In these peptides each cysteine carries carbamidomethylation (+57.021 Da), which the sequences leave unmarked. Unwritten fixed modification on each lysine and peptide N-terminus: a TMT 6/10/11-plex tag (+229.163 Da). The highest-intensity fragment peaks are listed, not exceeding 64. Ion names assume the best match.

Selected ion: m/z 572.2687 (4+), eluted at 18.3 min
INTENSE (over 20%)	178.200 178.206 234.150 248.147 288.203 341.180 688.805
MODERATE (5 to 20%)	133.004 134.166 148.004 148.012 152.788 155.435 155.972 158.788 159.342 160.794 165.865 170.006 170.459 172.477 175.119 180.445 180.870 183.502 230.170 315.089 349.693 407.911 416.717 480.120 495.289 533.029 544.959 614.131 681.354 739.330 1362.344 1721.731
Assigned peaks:
* 175.12 = y1
* 288.20 = y2
* 416.72 = y7++
* 688.81 = y12++
* 739.33 = y13++
* 495.29 = b2
* 248.15 = b2++
* 681.35 = b4
* 341.18 = b4++
* 230.17 = tag ion
Sequence: QHADQTANEDDSEGRDLR
ID confidence: high
Modified residues: only the fixed ones | Chemical formula: C87[13C]4H145N30[15N]O38 | Theoretical neutral mass: 2285.0471 Da | Bond coverage: 7 of 17 | Neutral mass: 2285.046 Da

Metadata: Organism(s): Mus musculus. Sample details: run type: fraction series; material: liver; genotype: Hlcs floxed; time: 24 h fasted; tmt mix: eGFP-injected control and iCre-injected Hlcs liver knockout; fraction: 12. Protein digestion was performed with trypsin. Acquisition: HCD on Orbitrap Fusion Lumos.